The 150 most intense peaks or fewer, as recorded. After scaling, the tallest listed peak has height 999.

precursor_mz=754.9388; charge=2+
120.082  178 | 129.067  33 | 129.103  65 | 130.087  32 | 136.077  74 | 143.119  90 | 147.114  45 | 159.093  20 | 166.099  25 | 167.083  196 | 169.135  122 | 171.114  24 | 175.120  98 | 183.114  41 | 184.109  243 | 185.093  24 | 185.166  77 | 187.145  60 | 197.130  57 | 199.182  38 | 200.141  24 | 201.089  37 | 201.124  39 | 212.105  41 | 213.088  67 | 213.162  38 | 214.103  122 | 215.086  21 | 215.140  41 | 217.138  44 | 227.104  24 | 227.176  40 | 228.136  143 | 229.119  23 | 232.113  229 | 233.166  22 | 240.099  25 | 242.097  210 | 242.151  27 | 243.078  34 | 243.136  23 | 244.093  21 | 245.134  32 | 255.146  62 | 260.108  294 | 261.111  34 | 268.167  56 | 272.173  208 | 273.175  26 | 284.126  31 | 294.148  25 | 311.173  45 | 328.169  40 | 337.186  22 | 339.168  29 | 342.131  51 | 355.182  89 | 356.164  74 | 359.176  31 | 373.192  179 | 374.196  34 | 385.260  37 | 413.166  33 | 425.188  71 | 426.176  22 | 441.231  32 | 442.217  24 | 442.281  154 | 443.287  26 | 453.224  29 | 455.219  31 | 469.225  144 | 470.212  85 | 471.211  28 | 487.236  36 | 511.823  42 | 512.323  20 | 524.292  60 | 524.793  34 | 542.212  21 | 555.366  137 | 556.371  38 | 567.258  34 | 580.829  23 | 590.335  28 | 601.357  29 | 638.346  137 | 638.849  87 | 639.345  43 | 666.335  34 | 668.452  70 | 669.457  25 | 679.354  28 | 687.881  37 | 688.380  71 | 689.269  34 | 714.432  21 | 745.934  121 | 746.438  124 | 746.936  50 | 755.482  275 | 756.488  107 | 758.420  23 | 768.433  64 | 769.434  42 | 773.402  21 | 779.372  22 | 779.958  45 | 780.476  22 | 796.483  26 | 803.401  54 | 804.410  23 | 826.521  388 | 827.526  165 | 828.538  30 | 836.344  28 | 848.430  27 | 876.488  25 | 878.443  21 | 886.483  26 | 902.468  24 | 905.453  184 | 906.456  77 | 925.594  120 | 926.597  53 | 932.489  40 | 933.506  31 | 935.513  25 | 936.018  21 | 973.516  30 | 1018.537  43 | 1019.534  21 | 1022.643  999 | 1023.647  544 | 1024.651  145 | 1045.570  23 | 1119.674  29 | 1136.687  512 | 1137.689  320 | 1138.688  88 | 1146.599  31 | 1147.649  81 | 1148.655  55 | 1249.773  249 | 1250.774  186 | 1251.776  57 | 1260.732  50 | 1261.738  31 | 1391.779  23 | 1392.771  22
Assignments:
143.12	int(VA-CO)
169.14	int(PV-CO)
171.11	int(VA)
175.12	y(1)
183.11	int(SI-H2O)
184.11	int(NP-CO)
197.13	int(PV)
199.18	int(IL-CO)
200.14	int(IN-CO)
201.12	int(SI)
212.11	int(NP)
217.14	int(MI-CO)
227.18	int(IL)
228.14	int(IN)
232.11	a(2)
242.10	b(2)-H2O
243.08	b(2)-NH3
245.13	int(MI)
255.15	y(2)-NH3
260.11	b(2)
261.11	b(2) isotope
268.17	int(PVA)
272.17	y(2)
273.18	y(2) isotope
311.17	int(NPV)
355.18	b(3)-H2O
356.16	b(3)-NH3
359.18	int(MIN)
373.19	b(3)
374.20	b(3) isotope
385.26	y(3)
442.28	y(4)
443.29	y(4) isotope
469.23	b(4)-H2O
470.21	b(4)-NH3
471.21	b(4)-NH3 isotope
487.24	b(4)
511.82	y(10)++
512.32	y(10)++ isotope
555.37	y(5)
556.37	y(5) isotope
567.26	b(5)-NH3
666.34	b(6)-NH3
668.45	y(6)
669.46	y(6) isotope
745.93	precursor-H2O++
746.44	precursor-H2O++ isotope
746.94	precursor-H2O++ 2nd isotope
826.52	y(8)
827.53	y(8) isotope
925.59	y(9)
926.60	y(9) isotope
1022.64	y(10)
1023.65	y(10) isotope
1024.65	y(10) 2nd isotope
1136.69	y(11)
1137.69	y(11) isotope
1138.69	y(11) 2nd isotope
1249.77	y(12)
1250.77	y(12) isotope
1251.78	y(12) 2nd isotope
Peptide call: QMINPVASILGIPR
Conf.: very high, 99%
Monoisotopic mass: 1507.8545 Da
Bond coverage: 11 of 13
Observed mass: 1507.863 Da

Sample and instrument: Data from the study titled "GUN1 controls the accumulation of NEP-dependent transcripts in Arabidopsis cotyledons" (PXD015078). Sample from Arabidopsis thaliana. Sample details: strain: Col-0; genotype: wild type; material: seedlings (cotyledons); treatment: lincomycin; time: 6 days after sowing; extract: soluble protein fraction. Protein cleavage by trypsin. Measured on Q Exactive.